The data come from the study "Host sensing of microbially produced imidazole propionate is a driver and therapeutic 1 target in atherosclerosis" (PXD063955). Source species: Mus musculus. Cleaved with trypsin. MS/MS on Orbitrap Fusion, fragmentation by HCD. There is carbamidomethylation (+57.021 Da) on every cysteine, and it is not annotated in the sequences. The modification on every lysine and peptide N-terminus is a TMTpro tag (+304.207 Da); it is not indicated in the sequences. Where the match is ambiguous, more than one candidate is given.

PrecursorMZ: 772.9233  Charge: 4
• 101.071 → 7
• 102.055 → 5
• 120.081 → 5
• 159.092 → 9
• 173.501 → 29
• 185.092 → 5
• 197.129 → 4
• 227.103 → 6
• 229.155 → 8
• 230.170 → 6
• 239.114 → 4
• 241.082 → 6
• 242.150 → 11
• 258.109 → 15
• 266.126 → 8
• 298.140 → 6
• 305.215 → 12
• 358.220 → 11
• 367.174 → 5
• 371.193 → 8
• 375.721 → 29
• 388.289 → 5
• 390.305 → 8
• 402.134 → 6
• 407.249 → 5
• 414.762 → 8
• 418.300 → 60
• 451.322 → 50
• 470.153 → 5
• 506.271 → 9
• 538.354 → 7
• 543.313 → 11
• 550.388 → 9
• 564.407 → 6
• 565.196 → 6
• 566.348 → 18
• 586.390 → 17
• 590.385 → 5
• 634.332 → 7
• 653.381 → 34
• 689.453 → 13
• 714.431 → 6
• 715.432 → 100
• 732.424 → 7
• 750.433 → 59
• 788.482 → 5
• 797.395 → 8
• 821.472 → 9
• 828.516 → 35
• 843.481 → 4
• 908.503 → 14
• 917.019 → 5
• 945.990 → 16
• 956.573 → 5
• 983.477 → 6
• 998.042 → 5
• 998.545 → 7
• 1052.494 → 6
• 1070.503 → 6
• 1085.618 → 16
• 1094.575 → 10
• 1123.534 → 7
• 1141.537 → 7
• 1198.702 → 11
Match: LPAELQELPGLTHQYWSAPSDK
Posterior probability: 0.99
PTMs: only the fixed ones
Formula: C129[13C]14H220N30[15N]4O41
Bonds covered: 14 of 21
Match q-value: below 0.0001
Source protein: DNA repair nuclease/redox regulator APEX1 (Apex1, P28352)
Protein positions: 103-124
Species: Mus musculus
Observed mass: 3087.664 Da
Residues whose order the peaks leave open: P2-A3, P9-Y15
Peak identities: immonium Q (101.071) | immonium E (102.055) | immonium W (159.092) | int PS (185.092) | int TH (239.114) | int LQ (242.150) | int QE (258.109) | int HQ (266.126) | int PAE (298.140) | whole tag (305.215) | int THQ (367.174) | int ELQ (371.193) | y4^2+ (375.721) | a1 (390.305) | b1 (418.300) | y1 (451.322) | int PGLTH (506.271) | y2 (566.348) | b3 (586.390) | int PGLTHQ (634.332) | y3 (653.381) | b4 (715.432) | y4-H2O (732.424) | y4 (750.433) | y5 (821.472) | b5 (828.516) | b13-H2O^2+ (843.481) | y6 (908.503) | y14^2+ (945.990) | b6 (956.573) | b15^2+ (998.042) | b15^2+ 13C (998.545) | b7 (1085.618) | y7 (1094.575) | b8 (1198.702)